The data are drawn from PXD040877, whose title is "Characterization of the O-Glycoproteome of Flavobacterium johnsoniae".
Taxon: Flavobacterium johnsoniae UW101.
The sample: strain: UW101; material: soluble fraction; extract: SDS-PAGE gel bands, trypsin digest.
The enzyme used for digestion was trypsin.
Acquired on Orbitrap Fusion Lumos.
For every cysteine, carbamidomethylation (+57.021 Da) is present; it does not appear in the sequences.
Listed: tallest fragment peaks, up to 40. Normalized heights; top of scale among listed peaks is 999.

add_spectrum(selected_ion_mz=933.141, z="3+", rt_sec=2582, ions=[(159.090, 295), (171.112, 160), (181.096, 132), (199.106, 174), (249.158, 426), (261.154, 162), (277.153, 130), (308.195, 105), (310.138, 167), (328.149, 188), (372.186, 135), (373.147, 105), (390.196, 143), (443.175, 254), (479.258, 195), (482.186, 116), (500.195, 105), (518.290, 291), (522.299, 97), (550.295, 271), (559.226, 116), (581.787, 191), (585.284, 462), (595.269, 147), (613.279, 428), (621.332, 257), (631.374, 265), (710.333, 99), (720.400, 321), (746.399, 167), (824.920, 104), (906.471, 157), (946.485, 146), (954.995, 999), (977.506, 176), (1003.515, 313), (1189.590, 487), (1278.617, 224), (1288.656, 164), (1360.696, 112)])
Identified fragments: 261.154 -> y2+ +NK, 390.196 -> y3+ +E, 518.290 -> y4+ +K, 631.374 -> y5+ +I, 746.399 -> y6+ +D, 1003.515 -> y8+ +AW, 1189.590 -> y9+ +W, 1288.656 -> y10+ +V, 906.471 -> y16++, 954.995 -> y17++ +P, 277.153 -> b2+ +YL, 372.186 -> y3-H2O+, 946.485 -> y17-NH3++, 249.158 -> a2+, 171.112 -> internal-GL, 181.096 -> internal-PT-H2O, 199.106 -> internal-PT, 308.195 -> internal-LPP, 310.138 -> internal-PTE-H2O, 328.149 -> internal-PTE, 373.147 -> internal-AWD, 443.175 -> internal-PTED, 479.258 -> internal-PPLGN, 500.195 -> internal-PTEDG, 550.295 -> internal-PPLGNA, 559.226 -> internal-WAWD, 613.279 -> internal-PTEDGL, 159.090 -> immonium W
Sequence: YLPTEDGLPPLGNAAVWAWDIKENK [90%]
Mods: none
Calculated mass: 2796.4123 Da
Bonds covered: 11 of 24
Taxon: Flavobacterium johnsoniae
Precursor neutral mass: 2796.401 Da
Order not fixed by the main ion series: Y1-L2, P3-L8, P10-A15, A18-W19, N24-K25